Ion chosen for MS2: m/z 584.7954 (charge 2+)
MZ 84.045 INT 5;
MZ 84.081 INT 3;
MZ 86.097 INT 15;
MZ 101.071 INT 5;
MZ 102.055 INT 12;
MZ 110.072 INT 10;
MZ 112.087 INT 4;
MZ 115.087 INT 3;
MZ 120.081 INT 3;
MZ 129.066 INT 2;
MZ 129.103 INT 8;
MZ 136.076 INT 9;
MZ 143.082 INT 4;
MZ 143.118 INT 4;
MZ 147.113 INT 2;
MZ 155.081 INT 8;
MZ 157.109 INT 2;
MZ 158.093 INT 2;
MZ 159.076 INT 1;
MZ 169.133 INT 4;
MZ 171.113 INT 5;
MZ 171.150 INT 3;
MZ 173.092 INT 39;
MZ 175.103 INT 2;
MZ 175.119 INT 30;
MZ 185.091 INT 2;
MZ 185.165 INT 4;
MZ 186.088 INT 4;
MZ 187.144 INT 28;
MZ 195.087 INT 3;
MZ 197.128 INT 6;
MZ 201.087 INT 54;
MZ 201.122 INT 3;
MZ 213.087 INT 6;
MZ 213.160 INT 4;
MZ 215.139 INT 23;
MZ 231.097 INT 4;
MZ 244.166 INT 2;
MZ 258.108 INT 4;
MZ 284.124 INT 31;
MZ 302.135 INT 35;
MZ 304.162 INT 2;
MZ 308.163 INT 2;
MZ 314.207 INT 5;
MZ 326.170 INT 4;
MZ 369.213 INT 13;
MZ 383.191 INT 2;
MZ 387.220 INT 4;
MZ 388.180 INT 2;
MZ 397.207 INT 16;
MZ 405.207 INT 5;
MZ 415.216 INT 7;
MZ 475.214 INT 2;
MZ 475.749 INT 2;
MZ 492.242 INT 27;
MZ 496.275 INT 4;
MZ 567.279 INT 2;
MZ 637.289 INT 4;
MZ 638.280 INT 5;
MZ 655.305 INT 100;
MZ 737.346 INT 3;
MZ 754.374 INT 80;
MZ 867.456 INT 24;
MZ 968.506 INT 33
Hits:
1. AETLVYSTER - very high, 99%
Theoretical neutral mass: 1167.5772 Da; Share of listed intensity explained: 85%; Bonds covered: 8 of 9; Protein match: Chaperone protein DnaK (dnaK, Q0RBC4); Order taken from the database: A1-E2
Fragment ions: 655.305: y5 | 754.374: y6 | 201.087: b2 | 173.092: a2 | 302.135: b3 | 968.506: y8 | 284.124: b3-H2O | 175.119: y1 | 187.144: internal-TL-CO | 492.242: y4 | 867.456: y7 | 215.139: internal-TL | 397.207: b4-H2O | 86.097: immonium L/I | 102.055: immonium E | 136.076: immonium Y | 415.216: b4 | 197.128: internal-TL-H2O | 213.087: internal-ET-H2O | 405.207: y3 | 314.207: internal-TLV | 84.045: immonium E-H2O | 638.280: y5-NH3 | 496.275: b5-H2O | 637.289: y5-H2O | 213.160: internal-LV | 185.165: internal-LV-CO | 231.097: internal-ET | 112.087: immonium R-NH3 | 737.346: y6-NH3 | 475.214: y4-NH3 | 388.180: y3-NH3 | 304.162: y2 | 475.749: y8-H2O 2+ | 158.093: y1-NH3 | 157.109: y1-H2O

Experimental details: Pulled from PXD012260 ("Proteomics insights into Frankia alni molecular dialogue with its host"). The sample material stems from Frankia alni ACN14a. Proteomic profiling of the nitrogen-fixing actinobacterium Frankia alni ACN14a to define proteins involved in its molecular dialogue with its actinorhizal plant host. The peptides result from digestion with trypsin. MS used: Q Exactive.